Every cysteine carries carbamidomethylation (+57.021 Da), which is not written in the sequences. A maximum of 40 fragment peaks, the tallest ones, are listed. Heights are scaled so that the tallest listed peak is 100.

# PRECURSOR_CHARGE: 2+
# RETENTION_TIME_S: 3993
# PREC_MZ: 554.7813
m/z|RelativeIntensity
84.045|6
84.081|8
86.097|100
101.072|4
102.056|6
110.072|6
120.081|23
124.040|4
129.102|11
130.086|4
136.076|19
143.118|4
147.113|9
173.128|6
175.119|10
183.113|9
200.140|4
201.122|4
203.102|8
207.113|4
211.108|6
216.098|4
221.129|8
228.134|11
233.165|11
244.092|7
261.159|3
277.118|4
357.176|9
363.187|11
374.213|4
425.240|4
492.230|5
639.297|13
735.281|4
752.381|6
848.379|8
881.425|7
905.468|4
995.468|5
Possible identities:
1. INEIFESEK, 99%
Formula: C49H77N11O18
Monoisotopic mass: 1107.5448 Da
Matched intensity: 72%
Bonds covered: 7 of 8
Order taken from the database: S7-E8
Matched peaks:
ion	m/z
immonium L/I	86.097
immonium F	120.081
y5	639.297
internal IF-CO	233.165
b2	228.134
y1-H2O	129.102
y3	363.187
y1	147.113
b3	357.176
immonium K-NH3	84.081
y7	881.425
internal NE	244.092
immonium E-H2O	84.045
y6	752.381
immonium E	102.056
b2-NH3	211.108
y8	995.468
y4	492.230
a2	200.140
internal NE-CO	216.098
y1-NH3	130.086
internal FE	277.118
internal IF	261.159

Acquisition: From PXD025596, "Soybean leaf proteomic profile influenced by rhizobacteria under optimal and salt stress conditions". The sample comes from Glycine max. Conditions of this sample: material: leaf; setting: growth chamber, vermiculite; time: 28 days after planting. The digesting enzyme was trypsin. Which instrument? Q Exactive HF.